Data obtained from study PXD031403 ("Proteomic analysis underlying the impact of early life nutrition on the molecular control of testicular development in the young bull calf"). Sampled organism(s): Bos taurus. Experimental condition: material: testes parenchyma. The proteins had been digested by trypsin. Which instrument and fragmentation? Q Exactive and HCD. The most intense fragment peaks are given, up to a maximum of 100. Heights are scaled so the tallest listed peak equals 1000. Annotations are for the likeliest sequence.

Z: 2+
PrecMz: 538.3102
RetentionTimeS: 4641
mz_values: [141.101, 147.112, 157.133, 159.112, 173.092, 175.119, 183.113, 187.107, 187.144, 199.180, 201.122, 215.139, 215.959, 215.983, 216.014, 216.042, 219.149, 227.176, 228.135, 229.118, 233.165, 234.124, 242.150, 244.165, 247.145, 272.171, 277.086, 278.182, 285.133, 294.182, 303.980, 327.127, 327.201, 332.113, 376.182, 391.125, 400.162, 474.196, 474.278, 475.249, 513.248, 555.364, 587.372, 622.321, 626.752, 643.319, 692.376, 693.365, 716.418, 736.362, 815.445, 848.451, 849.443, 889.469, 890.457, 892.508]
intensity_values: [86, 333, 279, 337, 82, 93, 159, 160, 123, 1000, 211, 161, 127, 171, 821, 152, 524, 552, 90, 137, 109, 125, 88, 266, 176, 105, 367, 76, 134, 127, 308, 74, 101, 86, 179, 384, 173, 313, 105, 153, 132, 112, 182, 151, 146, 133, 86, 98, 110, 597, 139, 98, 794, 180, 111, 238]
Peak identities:
y1 +K 147.11
y3 +ND 376.18
y4 +V 475.25
y5 +F 622.32
y6 +N 736.36
y7 +I 849.44
b2 +LL 227.18
a2 199.18
Peptide: LLINFVNDK
Match probability: 99%
Elemental formula: C50H82N12O14 | Theoretical neutral mass: 1074.6073 Da | Backbone bonds with an ion: 6 of 8 | Source protein: Multidrug resistance-associated protein 1 (ABCC1, Q8HXQ5) | Position in protein: 348-356 | Neutral mass: 1074.606 Da | Stretches of unproven order: N7-D8
Looks chimeric with: FHDIISDAEIEVVK [z=3] - b2 285.13, b3 400.16, b4 513.25, y5 587.37, y6 716.42